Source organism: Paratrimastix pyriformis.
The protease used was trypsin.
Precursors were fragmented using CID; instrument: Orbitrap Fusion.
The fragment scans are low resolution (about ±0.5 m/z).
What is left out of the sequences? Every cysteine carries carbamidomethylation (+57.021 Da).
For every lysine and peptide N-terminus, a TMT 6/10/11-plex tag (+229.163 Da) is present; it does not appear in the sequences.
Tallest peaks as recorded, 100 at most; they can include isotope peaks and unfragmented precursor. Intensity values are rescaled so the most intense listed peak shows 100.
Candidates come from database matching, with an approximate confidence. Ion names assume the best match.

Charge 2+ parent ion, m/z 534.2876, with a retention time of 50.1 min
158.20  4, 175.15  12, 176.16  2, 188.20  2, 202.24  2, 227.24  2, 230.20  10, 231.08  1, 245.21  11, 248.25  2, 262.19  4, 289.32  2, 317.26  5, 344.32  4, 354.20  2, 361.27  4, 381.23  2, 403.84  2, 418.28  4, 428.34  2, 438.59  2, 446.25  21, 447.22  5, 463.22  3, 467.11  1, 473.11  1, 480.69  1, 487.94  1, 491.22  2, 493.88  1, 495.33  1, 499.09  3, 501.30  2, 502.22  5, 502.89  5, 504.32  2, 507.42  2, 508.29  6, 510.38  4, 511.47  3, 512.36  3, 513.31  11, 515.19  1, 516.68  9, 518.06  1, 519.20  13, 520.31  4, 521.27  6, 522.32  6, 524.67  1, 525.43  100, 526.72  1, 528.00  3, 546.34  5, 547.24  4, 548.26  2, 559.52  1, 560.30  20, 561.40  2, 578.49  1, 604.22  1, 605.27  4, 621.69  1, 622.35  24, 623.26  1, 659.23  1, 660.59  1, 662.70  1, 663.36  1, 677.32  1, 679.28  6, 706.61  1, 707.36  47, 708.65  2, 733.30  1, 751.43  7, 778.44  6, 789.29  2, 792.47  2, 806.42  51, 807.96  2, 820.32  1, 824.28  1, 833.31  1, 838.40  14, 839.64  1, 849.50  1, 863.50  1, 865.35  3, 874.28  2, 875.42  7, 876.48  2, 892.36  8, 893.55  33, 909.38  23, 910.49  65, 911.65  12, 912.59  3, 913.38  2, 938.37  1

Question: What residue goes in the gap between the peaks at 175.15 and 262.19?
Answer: The residue mass of serine (S) is 87.03, which matches the gap of 87.04.

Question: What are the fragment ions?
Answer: y1 +R = 175.15; y2 +S = 262.19; y3 +V = 361.27; y4 +F = 508.29; y5 +N = 622.35; y6 +E = 751.43; b1 +S = 317.26; b2 +E = 446.25; b3 +N = 560.30; b4 +F = 707.36; b5 +V = 806.42; b6 +S = 893.55; y1-NH3 = 158.20; y2-NH3 = 245.21; y5-NH3 = 605.27; b6-H2O = 875.42; a2 = 418.28; a5 = 778.44; parent-H2O 2+ = 525.43; b2 13C = 447.22; b3 13C = 561.40; y5 13C = 623.26

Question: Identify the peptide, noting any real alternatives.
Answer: SENFVSR, 99%

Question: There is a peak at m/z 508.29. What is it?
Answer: The m/z 508.29 peak is y4, meaning the last 4 residues (FVSR), charge 1+.

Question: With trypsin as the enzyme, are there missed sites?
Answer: Missed sites: 0.